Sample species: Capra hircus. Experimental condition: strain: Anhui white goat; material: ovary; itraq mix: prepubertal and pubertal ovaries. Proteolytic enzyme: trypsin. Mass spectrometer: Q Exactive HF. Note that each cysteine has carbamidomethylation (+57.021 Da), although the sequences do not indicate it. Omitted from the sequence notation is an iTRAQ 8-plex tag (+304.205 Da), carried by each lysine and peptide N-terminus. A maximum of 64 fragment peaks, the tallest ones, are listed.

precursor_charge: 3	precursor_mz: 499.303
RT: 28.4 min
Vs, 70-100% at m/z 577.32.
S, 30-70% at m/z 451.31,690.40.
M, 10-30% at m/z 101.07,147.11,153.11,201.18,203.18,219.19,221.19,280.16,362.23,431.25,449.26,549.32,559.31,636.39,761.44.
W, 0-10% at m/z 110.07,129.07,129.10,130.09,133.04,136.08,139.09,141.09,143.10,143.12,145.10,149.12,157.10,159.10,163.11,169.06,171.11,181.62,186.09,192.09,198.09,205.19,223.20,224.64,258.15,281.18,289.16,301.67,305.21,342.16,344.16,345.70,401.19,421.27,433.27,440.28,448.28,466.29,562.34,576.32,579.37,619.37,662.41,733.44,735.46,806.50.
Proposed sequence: GSQLAVGQK (confident)
Mods: only the fixed ones; Formula: C51[13C]14H114N18[15N]2O19; Theoretical neutral mass: 1494.8980 Da; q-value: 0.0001
Fragment ions:
451.31 y1+ +K
579.37 y2+ +Q
636.39 y3+ +G
735.46 y4+ +V
806.50 y5+ +A
362.23 b1+ +G
449.26 b2+ +S
577.32 b3+ +Q
690.40 b4+ +L
761.44 b5+ +A
619.37 y3-NH3+
431.25 b2-H2O+
559.31 b3-H2O+
421.27 a2+
549.32 a3+
662.41 a4+
733.44 a5+
129.10 int VG-CO
157.10 int VG
186.09 int GQ
101.07 imm. Q
305.21 intact tag